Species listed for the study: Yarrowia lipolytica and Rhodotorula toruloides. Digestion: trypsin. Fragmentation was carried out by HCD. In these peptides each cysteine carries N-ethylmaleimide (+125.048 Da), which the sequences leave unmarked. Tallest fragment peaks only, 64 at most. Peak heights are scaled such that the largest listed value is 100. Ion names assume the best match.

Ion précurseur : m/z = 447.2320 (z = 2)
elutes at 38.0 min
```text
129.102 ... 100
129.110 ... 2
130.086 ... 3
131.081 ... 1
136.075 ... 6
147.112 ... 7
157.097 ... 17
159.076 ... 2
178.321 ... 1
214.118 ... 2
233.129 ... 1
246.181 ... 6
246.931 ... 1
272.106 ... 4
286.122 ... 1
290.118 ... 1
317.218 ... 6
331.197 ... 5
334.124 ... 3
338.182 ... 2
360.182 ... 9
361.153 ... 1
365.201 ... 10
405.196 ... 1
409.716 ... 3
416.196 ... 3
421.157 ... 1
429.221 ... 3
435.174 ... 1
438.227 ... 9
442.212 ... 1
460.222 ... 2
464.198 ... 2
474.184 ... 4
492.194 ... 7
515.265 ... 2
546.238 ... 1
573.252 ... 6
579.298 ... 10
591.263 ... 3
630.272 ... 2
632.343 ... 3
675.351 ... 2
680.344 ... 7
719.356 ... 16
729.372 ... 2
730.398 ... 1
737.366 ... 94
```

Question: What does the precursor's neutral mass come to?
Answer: 892.449 Da, from (m/z − 1.00728) × 2.

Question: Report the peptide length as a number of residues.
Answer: Its length is 9 residues.

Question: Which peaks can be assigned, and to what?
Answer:
129.102: a2
130.086: y1-NH3
131.081: internal GT-CO
147.112: y1
157.097: b2
159.076: internal GT
214.118: b3
246.181: y2
272.106: internal GTM-H2O
290.118: internal GTM
317.218: y3
334.124: internal MMA
360.182: y7-H2O^2
409.716: y8-H2O^2
421.157: internal GTMM
435.174: internal TMMA
438.227: p-H2O^2
579.298: y5
630.272: b7-H2O
680.344: y6
719.356: y7-H2O
737.366: y7

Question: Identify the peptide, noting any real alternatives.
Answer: GVGTMMAVK, probability 98%